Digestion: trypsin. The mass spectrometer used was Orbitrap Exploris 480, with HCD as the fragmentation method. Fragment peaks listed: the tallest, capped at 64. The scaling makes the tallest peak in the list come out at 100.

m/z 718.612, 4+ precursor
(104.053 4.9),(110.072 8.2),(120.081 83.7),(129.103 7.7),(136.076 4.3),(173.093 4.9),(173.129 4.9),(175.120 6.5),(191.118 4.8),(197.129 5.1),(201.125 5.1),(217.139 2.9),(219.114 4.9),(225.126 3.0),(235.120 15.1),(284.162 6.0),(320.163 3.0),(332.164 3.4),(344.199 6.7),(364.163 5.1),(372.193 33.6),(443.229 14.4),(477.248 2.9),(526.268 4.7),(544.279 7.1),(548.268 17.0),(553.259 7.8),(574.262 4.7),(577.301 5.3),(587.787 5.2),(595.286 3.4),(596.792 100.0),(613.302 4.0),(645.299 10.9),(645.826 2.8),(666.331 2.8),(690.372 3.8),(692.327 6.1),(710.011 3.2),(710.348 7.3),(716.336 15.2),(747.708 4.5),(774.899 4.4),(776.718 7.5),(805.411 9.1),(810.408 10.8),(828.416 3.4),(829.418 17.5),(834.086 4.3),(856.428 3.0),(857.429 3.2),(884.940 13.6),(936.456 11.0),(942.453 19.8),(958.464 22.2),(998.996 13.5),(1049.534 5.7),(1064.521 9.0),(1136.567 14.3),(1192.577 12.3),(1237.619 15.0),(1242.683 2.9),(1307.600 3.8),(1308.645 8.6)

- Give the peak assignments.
  596.792 is y10++, 120.081 is immonium F, 372.193 is b3, 958.464 is y8, 942.453 is y16++, 829.418 is y7, 548.268 is y9++, 716.336 is y6, 235.120 is int. PH, 443.229 is b4, 884.940 is y15++, 998.996 is y17++, 1192.577 is y10, 645.299 is y5, 810.408 is b22+++, 1064.521 is y18++, 110.072 is immonium H, 776.718 is y20+++, 710.348 is y18+++ M+1, 544.279 is b5, 344.199 is a3, 175.120 is y1, 587.787 is y10-H2O++, 364.163 is int. PHE, 201.125 is int. SL, 197.129 is a2, 104.053 is immonium M, 173.093 is int. AT, 219.114 is int. FA, 173.129 is int. SL-CO, 191.118 is int. FA-CO, 574.262 is y4, 526.268 is b5-H2O, 747.708 is y19+++, 774.899 is y13++, 834.086 is y22+++, 136.076 is immonium Y, 613.302 is b6-H2O, 1307.600 is y11, 332.164 is int. SLM, 710.011 is y18+++, 857.429 is b8-H2O, 320.163 is y8+++, 856.428 is y14++, 225.126 is b2, 477.248 is int. PHEL, 666.331 is y17+++

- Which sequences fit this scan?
  [-17.0265]-QLFATSLMLDGYLKDPHELAAMMHR [very high]

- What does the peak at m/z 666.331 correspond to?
  It is y17+++ at m/z 666.331: the last 17 residues (LDGYLKDPHELAAMMHR), charge 3+.

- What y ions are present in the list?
  y1, y4, y5, y6, y7, y8, y9, y10, y11, y13, y14, y15, y16, y17, y18, y19, y20 and y22.

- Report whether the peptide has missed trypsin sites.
  The sequence shows 1: after K14.